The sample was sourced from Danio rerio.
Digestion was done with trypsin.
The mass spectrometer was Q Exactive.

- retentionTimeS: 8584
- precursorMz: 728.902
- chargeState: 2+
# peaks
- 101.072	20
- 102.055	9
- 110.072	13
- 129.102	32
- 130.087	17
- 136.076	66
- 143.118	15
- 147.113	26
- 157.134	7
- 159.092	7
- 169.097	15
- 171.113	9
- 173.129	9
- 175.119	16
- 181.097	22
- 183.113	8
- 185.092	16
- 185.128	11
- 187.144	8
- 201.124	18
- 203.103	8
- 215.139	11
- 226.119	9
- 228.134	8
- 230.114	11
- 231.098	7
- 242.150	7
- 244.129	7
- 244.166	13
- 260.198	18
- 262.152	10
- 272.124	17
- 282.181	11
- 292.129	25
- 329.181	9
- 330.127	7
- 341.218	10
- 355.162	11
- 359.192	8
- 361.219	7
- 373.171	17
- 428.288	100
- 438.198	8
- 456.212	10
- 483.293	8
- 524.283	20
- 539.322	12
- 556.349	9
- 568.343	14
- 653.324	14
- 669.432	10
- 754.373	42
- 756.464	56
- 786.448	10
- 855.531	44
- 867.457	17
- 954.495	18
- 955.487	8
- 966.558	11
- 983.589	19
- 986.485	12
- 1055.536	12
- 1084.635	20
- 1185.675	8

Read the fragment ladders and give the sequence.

The neutral mass calculated from the precursor m/z 728.902 and charge 2+ is 1455.789 Da.

From the C-terminus, the y series, with water plus one proton (19.018) as its origin:
y1 147.113: +128.095 = K
y2 260.198: +113.085 = L/I
y4 428.288: +168.090 = a mass that would fit A + P
y5 556.349: +128.061 = Q
y6 669.432: +113.083 = L/I
y7 756.464: +87.032 = S
y8 855.531: +99.067 = V
y9 983.589: +128.058 = Q
y10 1084.635: +101.046 = T
y11 1185.675: +101.040 = T
Beyond the last y ion, up to the whole peptide (MH+): 271.12 = a mass that would fit D + R

b ions, from the N-terminus, starting at a proton (1.007):
b(n) 272.124: +271.117 = a mass that would fit D + R
b(n) 373.171: +101.047 = T

What the steps support is [271.117 Da]TTQVSLQ[168.090 Da]LK; they leave the rest open. Mass does not tell L from I, so L stands for either.

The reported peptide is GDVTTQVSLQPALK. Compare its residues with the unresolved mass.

271.117 = GDV (calculated 271.117)
168.090 = PA (calculated 168.090)
The whole peptide comes to 1455.793 Da, against 1455.789 measured.

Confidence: 99%
Fragment assignments:
m/z 147.113: y1+
m/z 260.198: y2+
m/z 428.288: y4+
m/z 556.349: y5+
m/z 669.432: y6+
m/z 756.464: y7+
m/z 855.531: y8+
m/z 983.589: y9+
m/z 1084.635: y10+
m/z 1185.675: y11+
m/z 272.124: b3+
m/z 373.171: b4+
m/z 129.102: y1-H2O+
m/z 130.087: y1-NH3+
m/z 539.322: y5-NH3+
m/z 966.558: y9-NH3+
m/z 483.293: y9-H2O++
m/z 355.162: b4-H2O+
m/z 456.212: b5-H2O+
m/z 244.129: a3+
m/z 282.181: internal-PAL
m/z 329.181: internal-TQV
m/z 101.072: imm. Q
Another precursor seems to contribute: YQSSQSGDEM[Oxidation]TSLTEYVSR [z=3] - y1+ 175.119, y2+ 262.152, b2+ 292.129, y3+ 361.219, y4+ 524.283, y5+ 653.324, y6+ 754.373, y7+ 867.457, y8+ 954.495, y9+ 1055.536